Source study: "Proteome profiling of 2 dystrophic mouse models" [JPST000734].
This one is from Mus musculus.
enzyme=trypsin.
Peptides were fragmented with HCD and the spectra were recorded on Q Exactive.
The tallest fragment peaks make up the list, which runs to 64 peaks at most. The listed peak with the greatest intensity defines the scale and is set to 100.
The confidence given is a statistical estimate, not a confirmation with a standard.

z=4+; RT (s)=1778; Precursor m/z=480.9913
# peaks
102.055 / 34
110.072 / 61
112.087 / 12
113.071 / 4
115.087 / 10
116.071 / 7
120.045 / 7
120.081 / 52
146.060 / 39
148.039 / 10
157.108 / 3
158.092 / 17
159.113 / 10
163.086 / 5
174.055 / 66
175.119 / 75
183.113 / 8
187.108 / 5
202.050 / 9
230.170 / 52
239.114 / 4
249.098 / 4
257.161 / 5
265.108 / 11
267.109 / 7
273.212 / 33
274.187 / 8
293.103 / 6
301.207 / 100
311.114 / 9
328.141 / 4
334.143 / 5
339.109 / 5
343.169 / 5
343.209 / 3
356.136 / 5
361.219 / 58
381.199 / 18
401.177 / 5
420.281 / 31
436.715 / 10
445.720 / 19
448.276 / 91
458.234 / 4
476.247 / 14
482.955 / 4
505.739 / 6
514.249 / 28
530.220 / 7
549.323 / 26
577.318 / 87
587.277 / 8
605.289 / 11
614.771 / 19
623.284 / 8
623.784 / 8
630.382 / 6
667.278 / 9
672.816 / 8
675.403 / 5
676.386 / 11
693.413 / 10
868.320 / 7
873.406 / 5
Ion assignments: 102.055 immonium E; 110.072 immonium H; 112.087 immonium R-NH3; 120.081 immonium F; 157.108 y1-H2O; 158.092 y1-NH3; 159.113 int(SV-CO); 175.119 y1; 187.108 int(SV); 230.170 whole tag; 239.114 int(HE-CO); 249.098 int(HE-H2O); 257.161 y2-NH3; 267.109 int(HE); 273.212 a1; 274.187 y2; 301.207 b1; 328.141 int(W[Dioxidation]H-CO); 343.169 y8³⁺; 343.209 y3-H2O; 356.136 int(W[Dioxidation]H); 361.219 y3; 381.199 y6²⁺; 401.177 int(RED); 420.281 a2; 436.715 y7-H2O²⁺; 445.720 y7²⁺; 448.276 b2; 458.234 y4-H2O; 476.247 y4; 505.739 y8-NH3²⁺; 514.249 y8²⁺; 530.220 int(ERED); 549.323 a3; 577.318 b3; 587.277 y5-H2O; 605.289 y5; 614.771 y9-NH3²⁺; 623.284 y9²⁺; 623.784 y9²⁺ M+1; 672.816 y10²⁺; 676.386 b4; 873.406 y7-NH3
First choice: [TMT6plex]-AFEVW[Dioxidation]HEREDSVR
How sure: very likely
Mods: a TMT 6/10/11-plex tag on the N-terminus and dioxidation on W5
Elemental formula: C81[13C]4H126N23[15N]O27
Intensity explained: 80%
Bond coverage: 12 of 12
Protein's organism: Mus musculus
Precursor neutral mass: 1919.936 Da
Stretches of unproven order: none